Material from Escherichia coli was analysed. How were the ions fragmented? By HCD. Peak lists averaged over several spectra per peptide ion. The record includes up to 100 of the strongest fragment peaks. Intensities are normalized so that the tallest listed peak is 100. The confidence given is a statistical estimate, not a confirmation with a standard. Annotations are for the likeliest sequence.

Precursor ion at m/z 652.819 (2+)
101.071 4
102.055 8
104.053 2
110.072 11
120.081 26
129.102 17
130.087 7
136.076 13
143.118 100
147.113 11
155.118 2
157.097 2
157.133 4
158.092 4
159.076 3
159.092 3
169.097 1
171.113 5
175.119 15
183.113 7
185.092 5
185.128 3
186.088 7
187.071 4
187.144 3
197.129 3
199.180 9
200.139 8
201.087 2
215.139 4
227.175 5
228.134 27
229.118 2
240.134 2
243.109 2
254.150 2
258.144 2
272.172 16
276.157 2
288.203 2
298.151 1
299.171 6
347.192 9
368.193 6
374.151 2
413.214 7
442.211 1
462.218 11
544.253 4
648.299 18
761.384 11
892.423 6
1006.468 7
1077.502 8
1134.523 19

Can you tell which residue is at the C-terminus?
Lysine [K].

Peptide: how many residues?
Length: 11 residues.

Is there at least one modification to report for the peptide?
Yes. Modification(s): carbamidomethylation on the N-terminus.

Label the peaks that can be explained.
y1 (147.113), y2 (276.157), y3 (347.192), y4 (462.218), y5 (648.299), y6 (761.384), y7 (892.423), y8 (1006.468), y9 (1077.502), y10 (1134.523), b1 (171.113), b2 (228.134), b3 (299.171), b4 (413.214), b5 (544.253), y1-H2O (129.102), y1-NH3 (130.087), y2-H2O (258.144), a1 (143.118), a2 (200.139), int AN-CO (158.092), int DA-CO (159.076), int AN (186.088), int DA (187.071), int AE (201.087), int GAN (243.109), int GANM (374.151), immonium E (102.055), immonium M (104.053), immonium W (159.092)

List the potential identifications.
[+57.0215]-IGANMIWDAEK - near certain